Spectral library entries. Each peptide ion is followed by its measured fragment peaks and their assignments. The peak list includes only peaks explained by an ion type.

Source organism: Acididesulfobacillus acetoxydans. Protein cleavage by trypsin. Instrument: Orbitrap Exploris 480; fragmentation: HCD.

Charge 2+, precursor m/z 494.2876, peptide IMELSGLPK
104.05	17	Imm-M
129.10	17	y1-H2O
143.12	9	internal-GL-CO
147.11	8	y1
171.11	7	internal-GL
217.14	100	a2
226.16	10	y2-H2O
244.17	76	y2
245.13	26	b2
261.09	10	internal-ME
374.18	9	b3
387.19	10	internal-ELSG
414.27	8	y4
501.31	24	y5
614.39	29	y6
631.32	6	b6
725.43	10	y7-H2O
743.43	97	y7
874.48	61	y8
How sure: strong, 90%

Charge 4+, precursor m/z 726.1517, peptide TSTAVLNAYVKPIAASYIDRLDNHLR
136.08	18	Imm-Y
143.08	12	internal-AA
161.09	39	a2
171.08	10	b2-H2O
173.09	16	internal-TA
175.12	10	y1
189.09	31	b2
272.13	18	b3-H2O
343.16	10	b4-H2O
462.26	10	y7++
539.31	18	y4
585.32	10	y15+++
715.39	11	y18+++
739.07	15	y19+++
772.41	17	y13++
777.09	35	y20+++
777.42	55	y20+++ iso1
814.79	68	y21+++
847.81	48	y22+++
871.49	44	y23+++
877.48	100	y15++
905.17	32	y24+++
934.18	9	y25+++
941.52	39	y16++
991.06	22	y17++
1072.59	23	y18++
1108.11	10	y19++
1108.60	20	y19++ iso1
1165.13	17	y20++
1165.63	26	y20++ iso1
How sure: very strong, 99%

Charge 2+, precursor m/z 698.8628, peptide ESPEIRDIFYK
120.08	20	Imm-F
129.10	40	y1-H2O
130.09	25	y1-NH3
136.08	47	Imm-Y
147.11	52	y1
189.09	16	a2
199.07	10	b2-H2O
310.18	46	y2
457.25	11	y3
477.78	9	y7++
570.33	17	y4
582.31	12	y9-NH3++
590.82	100	y9++
634.34	38	y10++
689.86	65	prec-H2O++
809.38	11	b7-H2O
827.39	23	b7
841.45	9	y6
922.47	9	b8-H2O
940.48	19	b8
954.55	10	y7
1059.56	15	a9
1069.53	17	b9-H2O
1083.58	7	y8
1087.55	55	b9
1180.64	37	y9
1222.62	15	a10
1232.61	8	b10-H2O
1250.61	26	b10
How sure: very strong, 99%

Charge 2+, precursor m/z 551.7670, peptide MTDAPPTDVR
104.05	33	Imm-M
169.10	2	internal-AP
175.12	8	y1
205.10	19	a2
215.09	6	b2-H2O
217.08	7	internal-TD
233.10	15	b2
274.19	36	y2
288.12	15	internal-TDA
294.16	2	y5++
330.11	14	b3-H2O
342.69	34	y6++
348.12	30	b3
391.17	4	a4
411.19	8	internal-PPTD
419.16	6	b4
587.32	25	y5
667.35	6	y6-NH3
684.37	100	y6
738.38	2	y7-NH3
755.41	32	y7
870.44	41	y8
971.49	13	y9
How sure: very strong, 99%